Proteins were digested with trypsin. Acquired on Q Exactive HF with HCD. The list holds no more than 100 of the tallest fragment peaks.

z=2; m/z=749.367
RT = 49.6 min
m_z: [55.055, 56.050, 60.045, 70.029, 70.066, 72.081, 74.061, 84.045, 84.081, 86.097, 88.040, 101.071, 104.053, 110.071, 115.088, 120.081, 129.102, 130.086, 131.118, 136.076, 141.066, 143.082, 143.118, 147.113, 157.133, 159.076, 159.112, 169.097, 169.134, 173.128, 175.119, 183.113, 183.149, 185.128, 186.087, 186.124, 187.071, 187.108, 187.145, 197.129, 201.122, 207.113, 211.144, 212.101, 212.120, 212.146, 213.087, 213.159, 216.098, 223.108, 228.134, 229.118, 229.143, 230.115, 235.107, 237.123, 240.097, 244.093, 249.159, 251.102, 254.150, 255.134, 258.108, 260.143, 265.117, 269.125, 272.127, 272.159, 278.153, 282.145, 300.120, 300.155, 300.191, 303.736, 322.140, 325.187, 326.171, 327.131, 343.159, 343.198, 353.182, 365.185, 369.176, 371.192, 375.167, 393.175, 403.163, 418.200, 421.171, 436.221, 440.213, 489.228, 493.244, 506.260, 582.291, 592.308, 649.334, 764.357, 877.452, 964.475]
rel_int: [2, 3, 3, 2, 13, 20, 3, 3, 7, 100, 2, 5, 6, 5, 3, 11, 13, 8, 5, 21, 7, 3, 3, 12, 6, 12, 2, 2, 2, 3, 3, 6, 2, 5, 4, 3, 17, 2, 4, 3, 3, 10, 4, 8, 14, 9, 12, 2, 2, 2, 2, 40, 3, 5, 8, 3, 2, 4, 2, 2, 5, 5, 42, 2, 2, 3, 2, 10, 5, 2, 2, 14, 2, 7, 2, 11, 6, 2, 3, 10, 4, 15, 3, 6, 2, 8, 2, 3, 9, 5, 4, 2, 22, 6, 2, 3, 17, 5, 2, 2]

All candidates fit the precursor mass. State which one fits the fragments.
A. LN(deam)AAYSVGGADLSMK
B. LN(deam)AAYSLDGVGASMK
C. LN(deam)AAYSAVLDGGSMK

B, that is, LN(deam)AAYSLDGVGASMK. b and y ions that find a matching peak: 8 for A, 13 for B and 8 for C.

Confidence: firm
Ions assigned: immonium L/I 86.097, int N(deam)AA 258.108, b2 229.118, y5 493.244, immonium Y 136.076, immonium V 72.081, y7 649.334, int N(deam)A 187.071, y3 365.185, b3 300.155, y1-H2O 129.102, int AS 159.076, y1 147.113, int AY-CO 207.113, a4 343.198, a3 272.159, int N(deam)AAY 421.171, int AAYS 393.175, int AY 235.107, y1-NH3 130.086, immonium K-NH3 84.081, int AS-H2O 141.066, immonium M 104.053, b4 371.192, y8 764.357, y4 436.221, y2 278.153, b4-H2O 353.182, int AA-CO 115.088, a2 201.122, y6 592.308, int AA 143.082, immonium S 60.045, int YS 251.102, b3-H2O 282.145, int AYS 322.140, int VGA 228.134, int GAS 216.098, immonium D 88.040, y10 964.475, y2-H2O 260.143, int YS-CO 223.108, y9 877.452